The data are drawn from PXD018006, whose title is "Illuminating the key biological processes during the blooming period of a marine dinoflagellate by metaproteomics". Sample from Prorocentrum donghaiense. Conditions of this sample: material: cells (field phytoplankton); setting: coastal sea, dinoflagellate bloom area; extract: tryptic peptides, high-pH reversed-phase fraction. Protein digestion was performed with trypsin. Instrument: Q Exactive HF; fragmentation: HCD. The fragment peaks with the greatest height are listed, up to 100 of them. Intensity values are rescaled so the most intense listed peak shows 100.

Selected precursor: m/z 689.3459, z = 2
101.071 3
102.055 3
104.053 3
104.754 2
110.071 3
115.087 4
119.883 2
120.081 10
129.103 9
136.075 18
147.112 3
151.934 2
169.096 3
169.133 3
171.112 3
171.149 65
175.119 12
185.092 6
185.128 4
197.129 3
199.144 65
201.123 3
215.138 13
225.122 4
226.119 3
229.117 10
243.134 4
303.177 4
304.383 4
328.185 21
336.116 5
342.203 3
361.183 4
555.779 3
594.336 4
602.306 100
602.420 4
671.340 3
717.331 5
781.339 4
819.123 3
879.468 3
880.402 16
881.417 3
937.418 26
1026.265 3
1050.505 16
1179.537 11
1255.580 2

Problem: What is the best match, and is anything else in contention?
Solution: VVELGYDPAMGAR
Match confidence: 99%

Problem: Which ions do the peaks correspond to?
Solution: 102.055 -> imm. E; 104.053 -> imm. M; 136.075 -> imm. Y; 169.096 -> int PA; 171.112 -> int LG; 171.149 -> a2; 175.119 -> y1; 199.144 -> b2; 201.123 -> int VE-CO; 215.138 -> int EL-CO; 225.122 -> int EL-H2O; 229.117 -> int VE; 243.134 -> int EL; 303.177 -> y3; 328.185 -> b3; 336.116 -> int GYD; 342.203 -> int VEL; 602.306 -> y6; 717.331 -> y7; 880.402 -> y8; 937.418 -> y9; 1050.505 -> y10; 1179.537 -> y11